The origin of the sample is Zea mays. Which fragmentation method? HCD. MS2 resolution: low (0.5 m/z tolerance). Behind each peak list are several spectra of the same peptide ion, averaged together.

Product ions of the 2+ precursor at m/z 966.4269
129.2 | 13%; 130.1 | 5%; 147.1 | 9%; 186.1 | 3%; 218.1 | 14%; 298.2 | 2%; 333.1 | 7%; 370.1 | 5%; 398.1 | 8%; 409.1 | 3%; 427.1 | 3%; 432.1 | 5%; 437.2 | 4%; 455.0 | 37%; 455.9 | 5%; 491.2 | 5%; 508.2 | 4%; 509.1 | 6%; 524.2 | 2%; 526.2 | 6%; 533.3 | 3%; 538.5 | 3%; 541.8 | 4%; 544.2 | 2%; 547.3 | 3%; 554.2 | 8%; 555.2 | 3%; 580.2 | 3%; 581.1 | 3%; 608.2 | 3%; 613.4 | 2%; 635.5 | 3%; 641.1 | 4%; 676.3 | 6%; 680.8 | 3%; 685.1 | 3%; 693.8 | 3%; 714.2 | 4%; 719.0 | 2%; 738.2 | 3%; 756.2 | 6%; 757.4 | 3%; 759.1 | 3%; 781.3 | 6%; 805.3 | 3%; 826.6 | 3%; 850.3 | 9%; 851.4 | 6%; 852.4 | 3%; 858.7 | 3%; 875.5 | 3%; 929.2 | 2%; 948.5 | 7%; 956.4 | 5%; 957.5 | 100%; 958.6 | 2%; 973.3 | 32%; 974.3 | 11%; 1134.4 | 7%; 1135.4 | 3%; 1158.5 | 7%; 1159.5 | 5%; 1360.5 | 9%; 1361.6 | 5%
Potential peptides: {"EN[Deamidated]GNGVSDGKPAEEDVDAK": "65%", "ENGN[Deamidated]GVSDGKPAEEDVDAK": "35%"}
Positional isomers that this scan does not fully resolve.
Peaks accounted for (best match): 147.1 is y1, 218.1 is y2, 333.1 is y3, 432.1 is y4, 547.3 is y5, 676.3 is y6, 805.3 is y7, 973.3 is y9, 1158.5 is y11, 1360.5 is y13, 680.8 is y13 2+, 129.2 is y1-H2O, 956.4 is y9-NH3, 398.1 is b4-H2O, 455.0 is b5-H2O, 554.2 is b6-H2O, 756.2 is b8-H2O, 544.2 is a6, 957.5 is p-H2O 2+, 455.9 is b5-H2O 13C, 757.4 is b8-H2O 13C, 974.3 is y9 13C, 1159.5 is y11 13C, 1361.6 is y13 13C